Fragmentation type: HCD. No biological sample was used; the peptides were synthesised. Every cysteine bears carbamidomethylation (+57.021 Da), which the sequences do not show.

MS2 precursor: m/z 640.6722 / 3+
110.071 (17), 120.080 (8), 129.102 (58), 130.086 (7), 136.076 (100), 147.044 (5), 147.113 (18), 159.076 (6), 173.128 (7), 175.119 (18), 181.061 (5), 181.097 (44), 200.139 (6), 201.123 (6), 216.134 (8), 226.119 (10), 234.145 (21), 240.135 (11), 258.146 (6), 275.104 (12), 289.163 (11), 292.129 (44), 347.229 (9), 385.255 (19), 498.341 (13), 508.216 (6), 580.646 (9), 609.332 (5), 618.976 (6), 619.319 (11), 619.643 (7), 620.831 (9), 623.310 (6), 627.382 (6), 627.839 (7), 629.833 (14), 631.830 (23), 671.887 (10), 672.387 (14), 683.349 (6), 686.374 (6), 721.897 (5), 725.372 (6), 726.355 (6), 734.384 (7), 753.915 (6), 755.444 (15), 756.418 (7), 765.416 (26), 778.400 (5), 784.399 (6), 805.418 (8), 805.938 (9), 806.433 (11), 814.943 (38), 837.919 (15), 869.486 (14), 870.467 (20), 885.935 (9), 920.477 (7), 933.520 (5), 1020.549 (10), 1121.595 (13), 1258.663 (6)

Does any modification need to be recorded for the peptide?
No, there is none to report.

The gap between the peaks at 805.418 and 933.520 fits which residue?
Between the peaks lies a gap of 128.102, matching lysine (K), for which the residue mass is 128.095.

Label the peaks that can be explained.
y1+ +K: 147.113
y2+ +S: 234.145
y3+ +I: 347.229
y6+ +CNI: 734.384
y7+ +A: 805.418
y8+ +K: 933.520
y9+ +S: 1020.549
y10+ +T: 1121.595
y11+ +H: 1258.663
y11++: 629.833
y12++ +L: 686.374
y13++ +A: 721.897
y14++ +S: 765.416
y15++ +V: 814.943
b2+ +YQ: 292.129
y1-H2O+: 129.102
y1-NH3+: 130.086
y2-H2O+: 216.134
y11-H2O++: 620.831
y15-H2O++: 805.938
y15-NH3++: 806.433
y16-NH3++: 870.467
b2-NH3+: 275.104
internal-SA: 159.076
internal-IS-CO: 173.128
internal-KA: 200.139
internal-IS: 201.123
internal-VSA-H2O: 240.135
internal-VSA: 258.146
imm H: 110.071
imm Y: 136.076

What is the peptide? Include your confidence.
YQVSALHTSKACNIISK
Confidence: confident, 99%

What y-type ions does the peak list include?
y1, y2, y3, y6, y7, y8, y9, y10, y11, y12, y13, y14 and y15.

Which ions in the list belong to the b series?
b2.

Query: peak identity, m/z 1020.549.
At m/z 1020.549: y9+, corresponding to the last 9 residues (SKACNIISK), charge 1+.

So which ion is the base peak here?
At m/z 136.076: imm Y, corresponding to the immonium ion of tyrosine.